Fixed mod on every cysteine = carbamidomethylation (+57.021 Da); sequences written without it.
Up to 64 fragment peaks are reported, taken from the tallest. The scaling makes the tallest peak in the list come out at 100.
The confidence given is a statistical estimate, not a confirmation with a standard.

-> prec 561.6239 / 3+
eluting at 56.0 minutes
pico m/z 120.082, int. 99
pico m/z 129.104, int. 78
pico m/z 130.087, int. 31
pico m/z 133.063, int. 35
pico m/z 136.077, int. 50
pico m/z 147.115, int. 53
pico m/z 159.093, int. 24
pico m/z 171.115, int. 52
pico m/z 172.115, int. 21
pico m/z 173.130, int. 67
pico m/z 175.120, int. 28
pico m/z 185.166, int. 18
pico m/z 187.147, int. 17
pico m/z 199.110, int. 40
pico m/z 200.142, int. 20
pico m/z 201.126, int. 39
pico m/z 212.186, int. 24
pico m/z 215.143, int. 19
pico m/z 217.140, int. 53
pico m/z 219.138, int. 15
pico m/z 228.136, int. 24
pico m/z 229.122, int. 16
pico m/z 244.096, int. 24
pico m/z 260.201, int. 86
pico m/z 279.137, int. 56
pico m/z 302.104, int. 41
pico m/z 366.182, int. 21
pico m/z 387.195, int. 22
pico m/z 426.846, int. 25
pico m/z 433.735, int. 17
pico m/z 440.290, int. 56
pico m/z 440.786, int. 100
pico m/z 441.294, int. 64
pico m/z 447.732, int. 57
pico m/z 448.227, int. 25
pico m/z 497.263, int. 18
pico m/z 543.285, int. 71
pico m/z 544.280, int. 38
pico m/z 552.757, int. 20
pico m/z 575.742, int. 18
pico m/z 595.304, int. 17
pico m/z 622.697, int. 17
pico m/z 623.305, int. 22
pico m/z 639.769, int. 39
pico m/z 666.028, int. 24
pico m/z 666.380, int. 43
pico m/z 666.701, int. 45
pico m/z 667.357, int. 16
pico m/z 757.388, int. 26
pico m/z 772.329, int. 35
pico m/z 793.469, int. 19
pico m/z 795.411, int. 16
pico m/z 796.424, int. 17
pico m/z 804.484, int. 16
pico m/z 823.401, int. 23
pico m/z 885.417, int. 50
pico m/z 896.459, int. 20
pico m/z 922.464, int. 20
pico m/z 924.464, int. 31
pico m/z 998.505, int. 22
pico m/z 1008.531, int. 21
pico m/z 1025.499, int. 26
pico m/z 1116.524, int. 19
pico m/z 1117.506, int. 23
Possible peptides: {"DQTINLILDESHER": "75%", "other": "25%"}
Measured neutral mass: 1681.850 Da
Assigned peaks: y1 +R = 175.120, y6 = 772.329, y7 +L = 885.417, y8 +I = 998.505, b2 +DQ = 244.096, b6-18 = 667.357

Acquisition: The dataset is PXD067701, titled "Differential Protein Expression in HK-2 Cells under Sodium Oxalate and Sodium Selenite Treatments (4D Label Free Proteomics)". Origin (species): Homo sapiens. Sample details: strain: HK-2; material: cells. The peptides result from digestion with trypsin. Fragment spectra were generated by HCD and measured on Q Exactive.